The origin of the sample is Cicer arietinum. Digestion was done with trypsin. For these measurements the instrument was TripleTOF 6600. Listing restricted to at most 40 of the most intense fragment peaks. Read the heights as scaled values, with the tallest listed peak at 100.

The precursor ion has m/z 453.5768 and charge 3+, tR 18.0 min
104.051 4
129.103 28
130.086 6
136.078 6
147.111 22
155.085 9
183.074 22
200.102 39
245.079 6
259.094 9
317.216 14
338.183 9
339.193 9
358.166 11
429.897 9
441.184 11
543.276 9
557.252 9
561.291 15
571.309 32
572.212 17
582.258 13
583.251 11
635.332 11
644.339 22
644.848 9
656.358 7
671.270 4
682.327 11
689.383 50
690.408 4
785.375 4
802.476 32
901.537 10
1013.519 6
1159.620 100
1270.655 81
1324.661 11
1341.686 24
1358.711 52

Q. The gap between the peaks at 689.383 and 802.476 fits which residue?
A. The gap is 113.093, which matches leucine or isoleucine (L/I), residue mass 113.084.

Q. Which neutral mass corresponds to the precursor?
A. M = (m/z − 1.00728) × 3 = 1357.709 Da.

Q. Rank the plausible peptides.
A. {"AQEEVIKDEAVK": 0.99}

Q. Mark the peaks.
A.
* 129.10 = y1-H2O
* 130.09 = y1-NH3
* 147.11 = y1
* 183.07 = b2-NH3
* 200.10 = b2
* 259.09 = internal EE
* 317.22 = y3
* 429.90 = y11+++
* 543.28 = y5-H2O
* 557.25 = b5
* 561.29 = y5
* 571.31 = y10-H2O++
* 635.33 = y11-H2O++
* 644.34 = y11++
* 689.38 = y6
* 802.48 = y7
* 901.54 = y8
* 1159.62 = y10
* 1270.66 = y11-NH3
* 1358.71 = precursor